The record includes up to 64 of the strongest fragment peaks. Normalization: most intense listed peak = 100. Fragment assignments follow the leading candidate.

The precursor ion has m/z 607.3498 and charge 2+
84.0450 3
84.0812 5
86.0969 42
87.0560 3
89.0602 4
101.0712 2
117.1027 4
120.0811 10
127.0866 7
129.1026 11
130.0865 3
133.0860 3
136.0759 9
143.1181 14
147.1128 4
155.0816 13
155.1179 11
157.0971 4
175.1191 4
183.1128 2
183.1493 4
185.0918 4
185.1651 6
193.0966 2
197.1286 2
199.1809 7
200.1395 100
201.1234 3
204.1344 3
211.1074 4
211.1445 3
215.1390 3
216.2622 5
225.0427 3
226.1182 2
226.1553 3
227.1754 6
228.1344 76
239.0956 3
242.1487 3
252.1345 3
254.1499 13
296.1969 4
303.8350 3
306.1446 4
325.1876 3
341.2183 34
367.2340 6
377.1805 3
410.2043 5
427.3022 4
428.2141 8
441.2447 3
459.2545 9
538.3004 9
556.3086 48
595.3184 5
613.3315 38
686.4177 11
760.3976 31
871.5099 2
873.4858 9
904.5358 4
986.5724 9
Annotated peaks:
ion	m/z
Imm-K-NH3	84.08
Imm-L/I	86.10
a1	87.06
Imm-F	120.08
GP-CO internal	127.09
y1-H2O	129.10
y1-NH3	130.09
y1	147.11
GP internal	155.08
IL-CO internal	199.18
a2	200.14
y2	204.13
IL internal	227.18
b2	228.13
GPP internal	252.13
b3	341.22
PPGTG internal	410.20
y5-H2O	441.24
y5	459.25
y6-H2O	538.30
y6	556.31
y7-H2O	595.32
y7	613.33
y8	760.40
y9	873.49
y10	986.57
Leading candidate: [Carbamidomethyl]-GILLFGPPGTGK
Match probability: 0.70
Alternatives: -

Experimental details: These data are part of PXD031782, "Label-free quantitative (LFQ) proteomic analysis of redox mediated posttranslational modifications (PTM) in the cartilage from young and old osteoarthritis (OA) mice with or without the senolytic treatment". The sample derives from Mus musculus. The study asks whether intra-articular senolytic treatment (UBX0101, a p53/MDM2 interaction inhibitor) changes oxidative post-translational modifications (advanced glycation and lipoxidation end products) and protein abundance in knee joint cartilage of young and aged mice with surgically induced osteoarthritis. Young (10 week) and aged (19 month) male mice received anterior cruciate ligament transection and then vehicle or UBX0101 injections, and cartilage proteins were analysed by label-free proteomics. Recorded for this sample: strain: C57BL/6; material: knee joint cartilage; health: osteoarthritis (anterior cruciate ligament transection). For digestion, trypsin was used. Acquisition was done on Q Exactive HF.